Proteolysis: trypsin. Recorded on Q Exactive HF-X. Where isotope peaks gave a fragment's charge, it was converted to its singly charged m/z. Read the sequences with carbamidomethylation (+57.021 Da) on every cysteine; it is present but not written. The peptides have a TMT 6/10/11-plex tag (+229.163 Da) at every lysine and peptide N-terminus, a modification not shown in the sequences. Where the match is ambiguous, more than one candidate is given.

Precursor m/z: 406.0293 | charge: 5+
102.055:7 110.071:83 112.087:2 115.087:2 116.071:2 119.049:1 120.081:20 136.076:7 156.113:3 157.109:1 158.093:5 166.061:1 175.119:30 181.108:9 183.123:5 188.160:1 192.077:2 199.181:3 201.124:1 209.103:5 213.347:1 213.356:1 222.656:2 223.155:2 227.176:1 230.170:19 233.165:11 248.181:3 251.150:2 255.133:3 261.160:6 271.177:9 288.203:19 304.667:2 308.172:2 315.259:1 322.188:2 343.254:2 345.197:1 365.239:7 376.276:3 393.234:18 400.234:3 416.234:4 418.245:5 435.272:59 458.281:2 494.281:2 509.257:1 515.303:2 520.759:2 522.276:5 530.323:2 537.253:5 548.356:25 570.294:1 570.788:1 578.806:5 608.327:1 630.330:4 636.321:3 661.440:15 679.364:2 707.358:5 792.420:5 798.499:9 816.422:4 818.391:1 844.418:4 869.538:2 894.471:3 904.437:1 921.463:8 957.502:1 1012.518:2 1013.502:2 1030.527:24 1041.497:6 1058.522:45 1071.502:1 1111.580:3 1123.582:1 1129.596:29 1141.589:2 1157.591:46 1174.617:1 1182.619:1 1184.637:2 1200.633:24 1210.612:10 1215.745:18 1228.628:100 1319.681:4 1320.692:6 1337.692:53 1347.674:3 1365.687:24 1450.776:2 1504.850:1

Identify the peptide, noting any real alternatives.
YEGGREHVAHLLFLR
Confidence in the match: 99%

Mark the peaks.
immonium E at 102.055, immonium H at 110.071, immonium R-17 at 112.087, immonium F at 120.081, immonium Y at 136.076, y1-18 at 157.109, y1-17 at 158.093, y1 at 175.119, internal-AH-28 at 181.108, internal-LL-28 at 199.181, internal-AH at 209.103, internal-HL-28 at 223.155, internal-LL at 227.176, intact tag at 230.170, internal-LF-28 at 233.165, internal-HL at 251.150, internal-LF at 261.160, y2-17 at 271.177, y2 at 288.203, internal-HVA at 308.172, internal-AHL at 322.188, a1 at 365.239, b1 at 393.234, y3-17 at 418.245, y3 at 435.272, a2 at 494.281, b7-18(2+) at 520.759, b2 at 522.276, y4 at 548.356, b8-18(2+) at 570.294, b8-17(2+) at 570.788, a4 at 608.327, b4 at 636.321, y5 at 661.440, b5 at 792.420, y6 at 798.499, y7 at 869.538, b6-17 at 904.437, b6 at 921.463, a7 at 1030.527, b7-17 at 1041.497, b7 at 1058.522, a8 at 1129.596, b8 at 1157.591, a9 at 1200.633, b9-18 at 1210.612, b9 at 1228.628, a10 at 1337.692, b10-18 at 1347.674, b10 at 1365.687, y13 at 1504.850

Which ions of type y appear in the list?
y1, y2, y3, y4, y5, y6, y7 and y13.